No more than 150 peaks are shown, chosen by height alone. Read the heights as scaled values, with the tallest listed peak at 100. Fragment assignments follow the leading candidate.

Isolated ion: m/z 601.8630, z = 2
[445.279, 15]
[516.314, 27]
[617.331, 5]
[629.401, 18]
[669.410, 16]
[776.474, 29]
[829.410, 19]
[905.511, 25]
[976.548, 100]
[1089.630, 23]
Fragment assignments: 445.279: y4, 516.314: y5, 629.401: y6, 776.474: y7, 905.511: y8, 976.548: y9, 1089.630: y10
Proposed peptides:
1) ILAEFIAGQLK - 99%
Mods: none | Elemental formula: C57H95N13O15 | Monoisotopic mass: 1201.7071 Da | Error: +3.6 ppm | Explained intensity: 85% | Cleavages seen: 7 of 10 | Protein match: Small ribosomal subunit protein uS3c (rps3, P56798) | Position in protein: 126-136 | Neutral mass: 1201.711 Da | Stretches of unproven order: G8-K11

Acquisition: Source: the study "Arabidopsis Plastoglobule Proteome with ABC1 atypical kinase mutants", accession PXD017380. The sample material stems from Arabidopsis thaliana. Recorded for this sample: strain: Col-0; time: 2.5 weeks growth; medium: soil, 16 hour photoperiod. Enzyme: trypsin. The experiment used Q Exactive as its mass spectrometer.